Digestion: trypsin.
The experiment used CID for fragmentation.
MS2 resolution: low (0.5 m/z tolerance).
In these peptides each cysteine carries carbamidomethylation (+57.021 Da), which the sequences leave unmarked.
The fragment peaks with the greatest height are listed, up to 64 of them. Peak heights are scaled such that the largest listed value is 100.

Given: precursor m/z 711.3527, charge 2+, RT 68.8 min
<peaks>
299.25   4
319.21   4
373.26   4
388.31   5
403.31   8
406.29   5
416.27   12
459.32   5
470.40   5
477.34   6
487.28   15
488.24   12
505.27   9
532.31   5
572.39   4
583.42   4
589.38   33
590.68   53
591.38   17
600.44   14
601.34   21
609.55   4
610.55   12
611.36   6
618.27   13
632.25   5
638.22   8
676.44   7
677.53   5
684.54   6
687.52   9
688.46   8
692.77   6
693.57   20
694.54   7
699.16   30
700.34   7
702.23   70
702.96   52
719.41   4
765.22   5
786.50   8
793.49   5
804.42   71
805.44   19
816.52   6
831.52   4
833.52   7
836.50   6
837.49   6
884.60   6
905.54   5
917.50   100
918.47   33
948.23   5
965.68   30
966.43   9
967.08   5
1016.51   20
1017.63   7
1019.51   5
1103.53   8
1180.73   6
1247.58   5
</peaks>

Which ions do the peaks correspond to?
917.50  y8
804.42  y7
702.23  precursor-H2O++
589.38  y5
918.47  y8 isotope
601.34  b6-NH3
1016.51  y9
805.44  y7 isotope
487.28  b5-H2O
600.44  b6-H2O or y11-H2O++
618.27  b6
505.27  b5
1103.53  y10
403.31  y3
833.52  b8
1017.63  y9 isotope
816.52  b8-NH3
477.34  a5
406.29  b4
459.32  y8++
1019.51  b10
532.31  y4
388.31  b4-H2O
1247.58  b12
319.21  b3
572.39  y5-NH3

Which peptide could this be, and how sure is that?
1) FGNSVLSQGEIDR [99%]

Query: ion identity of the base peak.
The peak at m/z 917.50 is y8: the last 8 residues (LSQGEIDR), charge 1+.

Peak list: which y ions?
y3, y4, y5, y7, y8, y9 and y10.